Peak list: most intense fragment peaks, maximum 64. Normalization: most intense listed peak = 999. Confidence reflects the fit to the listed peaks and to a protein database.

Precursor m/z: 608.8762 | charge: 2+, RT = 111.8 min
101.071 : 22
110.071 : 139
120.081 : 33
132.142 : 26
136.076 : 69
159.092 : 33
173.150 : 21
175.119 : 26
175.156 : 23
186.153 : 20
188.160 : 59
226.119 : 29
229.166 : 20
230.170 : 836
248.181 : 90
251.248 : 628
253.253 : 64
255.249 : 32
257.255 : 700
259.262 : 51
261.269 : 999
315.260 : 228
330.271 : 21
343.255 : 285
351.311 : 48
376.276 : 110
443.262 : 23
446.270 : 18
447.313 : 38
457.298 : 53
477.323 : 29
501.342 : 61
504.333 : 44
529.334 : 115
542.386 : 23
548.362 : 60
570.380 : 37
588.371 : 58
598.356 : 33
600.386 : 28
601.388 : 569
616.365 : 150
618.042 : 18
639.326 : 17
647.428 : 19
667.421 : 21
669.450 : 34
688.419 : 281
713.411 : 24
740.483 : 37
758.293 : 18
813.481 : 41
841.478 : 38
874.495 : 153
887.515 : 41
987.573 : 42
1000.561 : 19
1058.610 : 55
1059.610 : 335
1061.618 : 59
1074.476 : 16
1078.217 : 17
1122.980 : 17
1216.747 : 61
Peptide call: [+229.1629]-LWSPGAK[+229.1629] (confidence 0.99)
Modified residues: a TMT 6/10/11-plex tag on the N-terminus and a TMT 6/10/11-plex tag on K7
Mass error: -0.2 ppm
Intensity explained: 44%
Backbone bonds with an ion: 6 of 6
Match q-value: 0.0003
Source protein: Striatin 1/3/4 (MGAL_10B040147, A0A8B6GH05)
Observed mass: 1215.738 Da
Residues the ladder does not order: none
Peak assignments: 230.17 [whole tag], 601.39 [y4], 343.26 [b1], 688.42 [y5], 315.26 [a1], 874.50 [y6], 616.37 [b3], 529.33 [b2], 376.28 [y1], 1216.75 [parent], 501.34 [a2], 588.37 [a3], 504.33 [y3], 813.48 [a6], 447.31 [y2], 841.48 [b6], 598.36 [b3-H2O], 159.09 [immonium W], 226.12 [internal PGA], 713.41 [b4]

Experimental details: Sample organism: Mytilus galloprovincialis. Recorded for this sample: run type: fraction series; material: gills; mixed conditions: control, solvent control (acetone) and TDCPP 10 µg/L at 7 and 28 days; extract: high pH reversed-phase peptide fraction; fraction: fraction 8. Cleaved with trypsin. MS/MS acquired on LTQ Orbitrap Elite.